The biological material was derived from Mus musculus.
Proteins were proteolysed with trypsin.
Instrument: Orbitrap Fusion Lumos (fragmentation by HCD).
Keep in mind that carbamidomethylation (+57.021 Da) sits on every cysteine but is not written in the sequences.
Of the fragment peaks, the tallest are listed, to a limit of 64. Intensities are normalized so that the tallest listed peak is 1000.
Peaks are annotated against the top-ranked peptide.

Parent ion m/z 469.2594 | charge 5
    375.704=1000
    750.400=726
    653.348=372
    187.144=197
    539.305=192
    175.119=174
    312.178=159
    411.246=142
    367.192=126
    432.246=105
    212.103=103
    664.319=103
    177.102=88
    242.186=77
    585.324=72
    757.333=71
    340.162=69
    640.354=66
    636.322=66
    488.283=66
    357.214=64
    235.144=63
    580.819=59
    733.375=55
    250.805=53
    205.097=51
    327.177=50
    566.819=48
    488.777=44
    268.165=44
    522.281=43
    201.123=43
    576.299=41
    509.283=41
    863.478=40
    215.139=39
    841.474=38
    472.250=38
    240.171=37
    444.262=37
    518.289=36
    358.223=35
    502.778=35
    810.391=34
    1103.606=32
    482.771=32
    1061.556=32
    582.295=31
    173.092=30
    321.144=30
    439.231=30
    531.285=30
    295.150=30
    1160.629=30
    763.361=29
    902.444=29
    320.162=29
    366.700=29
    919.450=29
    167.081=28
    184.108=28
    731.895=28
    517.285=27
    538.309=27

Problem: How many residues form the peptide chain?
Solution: It has 20 residues.

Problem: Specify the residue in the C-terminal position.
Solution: R, arginine.

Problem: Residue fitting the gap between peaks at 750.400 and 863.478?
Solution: Subtraction gives 113.078, which matches the residue mass of leucine or isoleucine (L/I) (113.084).

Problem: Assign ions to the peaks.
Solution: {"y1 +R": 175.119, "y2 +H": 312.178, "y3 +V": 411.246, "y4 +Q": 539.305, "y5 +N": 653.348, "y5 2+": 327.177, "y6 +P": 750.400, "y6 2+": 375.704, "y6 3+": 250.805, "y7 +L": 863.478, "y7 2+": 432.246, "y8 2+ +T": 482.771, "y9 2+ +A": 518.289, "b2 +LK": 242.186, "b3 +D": 357.214, "b5 +ID": 585.324, "b7 +KQ": 841.474, "b8 2+ +Y": 502.778, "b9 +V": 1103.606, "b10 +G": 1160.629, "b10 2+": 580.819, "y2-NH3": 295.150, "y4-NH3": 522.281, "y5-NH3": 636.322, "y6-NH3": 733.375, "y6-NH3 2+": 367.192, "y9-H2O 2+": 509.283, "int(AT)": 173.092, "int(GF-CO)": 177.102, "int(PN-CO)": 184.108, "int(TL-CO)": 187.144, "int(GF)": 205.097, "int(PN)": 212.103, "int(TL)": 215.139, "int(YVG)": 320.162, "int(PNQ)": 340.162, "int(PNQV)": 439.231}

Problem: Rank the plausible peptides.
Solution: LKDIDKQYVGFATLPNQVHR [almost certain, 99%]

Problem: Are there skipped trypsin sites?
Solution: Yes, 2: after K2 and K6.

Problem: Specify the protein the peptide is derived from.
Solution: Septin (Gm49601, A0A338P6R8), residues 26 to 45.